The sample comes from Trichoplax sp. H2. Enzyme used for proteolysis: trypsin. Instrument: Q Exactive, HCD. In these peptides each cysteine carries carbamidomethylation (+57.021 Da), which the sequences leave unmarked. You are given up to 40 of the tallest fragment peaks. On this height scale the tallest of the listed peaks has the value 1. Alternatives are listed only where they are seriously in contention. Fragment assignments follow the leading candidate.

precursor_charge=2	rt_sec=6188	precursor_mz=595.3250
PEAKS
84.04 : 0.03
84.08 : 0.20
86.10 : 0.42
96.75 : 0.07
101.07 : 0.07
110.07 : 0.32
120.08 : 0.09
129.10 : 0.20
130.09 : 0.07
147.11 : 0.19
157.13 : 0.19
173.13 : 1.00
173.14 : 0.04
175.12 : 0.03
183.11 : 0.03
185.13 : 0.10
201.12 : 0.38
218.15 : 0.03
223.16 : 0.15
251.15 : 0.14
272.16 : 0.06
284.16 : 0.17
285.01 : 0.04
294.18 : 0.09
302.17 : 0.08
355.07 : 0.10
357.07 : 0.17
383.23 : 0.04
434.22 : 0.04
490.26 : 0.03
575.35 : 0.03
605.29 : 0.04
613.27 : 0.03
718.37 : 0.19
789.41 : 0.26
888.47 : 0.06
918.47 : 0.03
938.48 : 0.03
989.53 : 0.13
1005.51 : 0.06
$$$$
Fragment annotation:
y1 +K: 147.11
y4 +ASE: 434.22
y7 +NAV: 718.37
y9 +SL: 918.47
y10 +S: 1005.51
b2 +LA: 185.13
b3 +S: 272.16
y1-H2O: 129.10
y1-NH3: 130.09
a2: 157.13
immonium E-H2O: 84.04
immonium K-NH3: 84.08
immonium L/I: 86.10
Possible sequences: {"LASSLNAVASEK": 0.90}
Formula: C50H88N14O19
Calculated monoisotopic mass: 1188.6350 Da
Mass error: +0.4 ppm
Share of listed intensity explained: 33%
Bond coverage: 5 of 11
Protein match: Eukaryotic translation initiation factor 3 subunit J (TRIADDRAFT_54369, B3RRU4)
Protein positions: 177-188
Measured neutral mass: 1188.635 Da
Order not shown by the fragments: L1-A2, S4-L5, N6-V8, A9-E11